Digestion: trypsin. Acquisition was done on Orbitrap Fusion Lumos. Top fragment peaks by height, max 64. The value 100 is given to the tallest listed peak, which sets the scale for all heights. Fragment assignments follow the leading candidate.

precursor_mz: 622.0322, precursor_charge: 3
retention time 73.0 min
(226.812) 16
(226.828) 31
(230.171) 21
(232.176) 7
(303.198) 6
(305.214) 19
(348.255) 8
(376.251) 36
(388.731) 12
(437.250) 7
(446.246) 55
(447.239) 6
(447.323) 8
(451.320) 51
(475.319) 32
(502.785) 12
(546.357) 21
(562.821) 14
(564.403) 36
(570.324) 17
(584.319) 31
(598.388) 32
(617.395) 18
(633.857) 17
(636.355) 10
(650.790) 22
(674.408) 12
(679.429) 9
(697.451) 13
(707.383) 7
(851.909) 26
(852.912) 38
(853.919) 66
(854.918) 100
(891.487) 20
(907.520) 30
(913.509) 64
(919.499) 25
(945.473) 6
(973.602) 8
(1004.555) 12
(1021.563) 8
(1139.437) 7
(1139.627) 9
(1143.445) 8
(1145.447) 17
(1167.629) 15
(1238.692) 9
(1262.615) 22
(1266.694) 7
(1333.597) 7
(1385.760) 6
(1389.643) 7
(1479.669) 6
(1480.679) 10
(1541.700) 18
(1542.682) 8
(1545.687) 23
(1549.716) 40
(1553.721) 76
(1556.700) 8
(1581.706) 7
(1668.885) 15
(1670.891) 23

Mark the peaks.
305.214 intact tag; 388.731 b4²⁺; 446.246 b5²⁺; 451.320 y1; 502.785 b6²⁺; 584.319 b7²⁺; 598.388 y2; 633.857 b8²⁺; 697.451 y3; 707.383 b9²⁺; 891.487 b5; 973.602 y5; 1004.555 b6; 1139.627 a7; 1167.629 b7; 1266.694 b8; 1385.760 y9-H2O

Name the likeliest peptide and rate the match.
* (+304.21)-RISDDLYVFK(+304.21) (confidence 99%)

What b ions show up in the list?
b4, b5, b6, b7, b8 and b9.

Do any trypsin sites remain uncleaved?
1, after R1.

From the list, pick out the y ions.
y1, y2, y3 and y5.